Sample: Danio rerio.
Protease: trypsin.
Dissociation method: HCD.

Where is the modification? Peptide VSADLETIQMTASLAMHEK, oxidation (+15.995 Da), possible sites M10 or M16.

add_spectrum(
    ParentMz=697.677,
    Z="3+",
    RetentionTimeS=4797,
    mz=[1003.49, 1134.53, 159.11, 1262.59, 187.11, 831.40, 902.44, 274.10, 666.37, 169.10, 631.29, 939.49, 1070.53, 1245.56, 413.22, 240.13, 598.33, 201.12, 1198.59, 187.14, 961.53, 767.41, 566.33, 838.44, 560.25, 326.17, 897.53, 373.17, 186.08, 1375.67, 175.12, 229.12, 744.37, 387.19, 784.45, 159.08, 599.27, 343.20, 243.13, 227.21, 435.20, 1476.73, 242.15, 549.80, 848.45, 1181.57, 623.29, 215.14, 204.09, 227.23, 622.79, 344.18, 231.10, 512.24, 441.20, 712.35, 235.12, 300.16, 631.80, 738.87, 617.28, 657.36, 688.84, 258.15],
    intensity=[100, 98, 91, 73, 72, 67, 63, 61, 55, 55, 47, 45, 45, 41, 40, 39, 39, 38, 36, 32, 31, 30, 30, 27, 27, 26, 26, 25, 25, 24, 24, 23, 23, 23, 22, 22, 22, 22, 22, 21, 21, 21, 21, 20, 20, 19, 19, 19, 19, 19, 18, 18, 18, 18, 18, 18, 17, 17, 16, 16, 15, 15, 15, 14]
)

The modification resides on M16; written in full, VSADLETIQMTASLAM[+15.9949]HEK. On the basis of y_7 at 831.40, y_8 at 902.44 and y_9 at 1003.49, the site that fits is M16, not M10.

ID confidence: 99%
Peak labels:
ion	m/z
y_3	413.22
y_4	560.25
y_5	631.29
y_6	744.37
y_7	831.40
y_8	902.44
y_9	1003.49
y_10	1134.53
y_11	1262.59
y_11^2	631.80
y_12	1375.67
y_13	1476.73
y_13^2	738.87
b_2	187.11
b_3	258.15
b_4	373.17
y_7-CH4SO	767.41
y_8-CH4SO	838.44
y_9-CH4SO	939.49
y_10-CH4SO	1070.53
y_11-CH4SO	1198.59
y_11-NH3	1245.56
y_11-H2O^2	622.79
y_11-NH3^2	623.29
b_2-H2O	169.10
b_3-H2O	240.13
a_2	159.11
SA internal	159.08
TI-CO internal	187.14
SL internal	201.12
TI internal	215.14
DL internal	229.12
ET internal	231.10
IQ internal	242.15
LE internal	243.13
SAD internal	274.10
ADL internal	300.16
LET-H2O internal	326.17
TIQ internal	343.20
LET internal	344.18
SADL internal	387.19